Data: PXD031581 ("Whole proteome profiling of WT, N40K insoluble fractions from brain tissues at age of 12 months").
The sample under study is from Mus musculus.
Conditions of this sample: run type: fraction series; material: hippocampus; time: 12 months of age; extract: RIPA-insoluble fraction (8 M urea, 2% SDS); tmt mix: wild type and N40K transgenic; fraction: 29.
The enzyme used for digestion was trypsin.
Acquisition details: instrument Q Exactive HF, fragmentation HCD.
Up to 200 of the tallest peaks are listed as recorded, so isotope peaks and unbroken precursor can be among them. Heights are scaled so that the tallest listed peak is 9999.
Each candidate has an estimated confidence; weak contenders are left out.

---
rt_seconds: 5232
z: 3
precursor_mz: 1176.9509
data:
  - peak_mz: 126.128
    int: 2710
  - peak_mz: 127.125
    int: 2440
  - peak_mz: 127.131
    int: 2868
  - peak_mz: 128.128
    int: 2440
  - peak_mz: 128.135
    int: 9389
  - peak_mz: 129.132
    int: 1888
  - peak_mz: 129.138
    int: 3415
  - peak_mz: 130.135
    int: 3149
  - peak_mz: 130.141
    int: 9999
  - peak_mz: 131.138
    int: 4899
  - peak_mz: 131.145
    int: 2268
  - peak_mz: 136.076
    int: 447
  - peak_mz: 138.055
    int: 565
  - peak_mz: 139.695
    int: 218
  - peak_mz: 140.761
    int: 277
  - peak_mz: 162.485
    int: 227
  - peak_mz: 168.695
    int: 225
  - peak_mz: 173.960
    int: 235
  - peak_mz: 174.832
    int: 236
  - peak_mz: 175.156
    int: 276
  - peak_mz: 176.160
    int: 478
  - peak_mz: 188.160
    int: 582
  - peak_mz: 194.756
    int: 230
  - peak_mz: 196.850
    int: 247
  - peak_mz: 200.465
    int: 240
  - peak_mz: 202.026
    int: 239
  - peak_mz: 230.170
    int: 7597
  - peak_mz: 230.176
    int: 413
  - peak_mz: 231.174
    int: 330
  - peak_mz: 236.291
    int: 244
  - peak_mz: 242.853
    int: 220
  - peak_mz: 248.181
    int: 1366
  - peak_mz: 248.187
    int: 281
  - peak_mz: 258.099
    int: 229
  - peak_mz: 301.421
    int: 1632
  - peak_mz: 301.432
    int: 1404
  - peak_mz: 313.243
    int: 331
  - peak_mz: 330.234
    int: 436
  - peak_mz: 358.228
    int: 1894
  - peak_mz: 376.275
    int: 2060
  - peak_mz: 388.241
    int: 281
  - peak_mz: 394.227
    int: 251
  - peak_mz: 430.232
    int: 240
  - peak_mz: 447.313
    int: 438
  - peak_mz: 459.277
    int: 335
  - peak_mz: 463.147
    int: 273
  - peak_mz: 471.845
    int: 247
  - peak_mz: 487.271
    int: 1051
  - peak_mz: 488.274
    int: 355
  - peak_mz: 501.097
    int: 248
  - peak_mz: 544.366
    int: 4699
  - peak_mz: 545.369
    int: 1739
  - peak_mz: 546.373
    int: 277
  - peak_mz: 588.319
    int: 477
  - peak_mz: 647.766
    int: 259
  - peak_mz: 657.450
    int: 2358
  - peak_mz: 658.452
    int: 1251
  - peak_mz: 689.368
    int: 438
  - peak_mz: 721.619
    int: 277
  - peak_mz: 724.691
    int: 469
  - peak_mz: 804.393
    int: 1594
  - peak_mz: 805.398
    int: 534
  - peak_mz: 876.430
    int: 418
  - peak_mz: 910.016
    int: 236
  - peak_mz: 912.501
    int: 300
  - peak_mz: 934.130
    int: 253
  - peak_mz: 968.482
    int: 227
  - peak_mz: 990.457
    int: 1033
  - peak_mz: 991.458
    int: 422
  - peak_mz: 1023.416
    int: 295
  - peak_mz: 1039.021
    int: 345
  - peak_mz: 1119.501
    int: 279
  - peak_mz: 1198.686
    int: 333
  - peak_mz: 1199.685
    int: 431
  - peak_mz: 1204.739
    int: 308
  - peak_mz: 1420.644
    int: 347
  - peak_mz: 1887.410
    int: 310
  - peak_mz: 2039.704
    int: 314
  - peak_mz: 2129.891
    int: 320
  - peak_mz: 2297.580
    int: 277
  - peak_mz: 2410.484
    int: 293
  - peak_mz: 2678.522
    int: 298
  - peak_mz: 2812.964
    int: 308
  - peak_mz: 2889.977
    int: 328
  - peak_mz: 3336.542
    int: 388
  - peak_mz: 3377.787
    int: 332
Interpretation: (tmt)-QETTDADETQAYYK(tmt)VEPSLEDLPAK(tmt)
Confidence in the match: firm, 99%
Mass error: +5.1 ppm
Intensity explained: 80%
Bonds covered: 12 of 24
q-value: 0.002
Organism: Mus musculus
Order taken from the database: A6-D7, T9-E16, P17-D21
Fragment annotation: tag reporter at 130.141, tag reporter at 128.135, cleaved tag at 230.170, tag reporter at 131.138, y3 at 544.366, tag reporter at 129.138, tag reporter at 130.135, tag reporter at 127.131, tag reporter at 126.128, tag reporter at 127.125, tag reporter at 128.128, y4 at 657.450, tag reporter at 131.145, y1 at 376.275, b1 at 358.228, tag reporter at 129.132, y3 iso1 at 545.369, b5 at 804.393, y4 iso1 at 658.452, b2 at 487.271, b7 at 990.457, b5 iso1 at 805.398, b3 at 588.319, Y immonium at 136.076, b4 at 689.368, y2 at 447.313, a1 at 330.234, y9 iso1 at 1199.685, b7 iso1 at 991.458, b2 iso1 at 488.274, a2 at 459.277, y9 at 1198.686, cleaved tag iso1 at 231.174, b8 at 1119.501, y3 iso2 at 546.373